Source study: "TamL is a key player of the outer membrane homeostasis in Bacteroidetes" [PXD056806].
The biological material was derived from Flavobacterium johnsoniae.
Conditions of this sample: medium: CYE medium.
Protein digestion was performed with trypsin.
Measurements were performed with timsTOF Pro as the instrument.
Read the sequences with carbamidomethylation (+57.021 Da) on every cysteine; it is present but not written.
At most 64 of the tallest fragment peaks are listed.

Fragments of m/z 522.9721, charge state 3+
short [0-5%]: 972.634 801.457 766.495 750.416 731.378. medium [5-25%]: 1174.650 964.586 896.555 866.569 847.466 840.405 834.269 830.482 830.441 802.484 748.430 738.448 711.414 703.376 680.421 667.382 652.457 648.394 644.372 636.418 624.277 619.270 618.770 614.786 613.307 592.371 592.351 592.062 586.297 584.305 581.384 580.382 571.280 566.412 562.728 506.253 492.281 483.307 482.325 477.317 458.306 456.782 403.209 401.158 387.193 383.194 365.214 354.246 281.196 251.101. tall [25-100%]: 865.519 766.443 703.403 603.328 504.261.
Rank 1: AAELPKGVVVVTMPR - almost certain
Modifications: none
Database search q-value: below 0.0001
Source protein: Dihydrolipoamide acetyltransferase component of pyruvate dehydrogenase complex (SAMN05444388_101382, A0A1M5GET9)
Protein positions: 117-131
Order taken from the database: A2-E3, L4-G7, M13-R15
Identified fragments: {"403.209": "y_3", "504.261": "y_4", "580.382": "int PKGVVV", "586.297": "y_5-NH3", "592.351": "b_6-H2O", "603.328": "y_5", "648.394": "y_12 2+", "667.382": "b_7", "738.448": "a_8", "748.430": "y_14 2+", "766.443": "b_8", "801.457": "y_7", "865.519": "b_9", "964.586": "b_10"}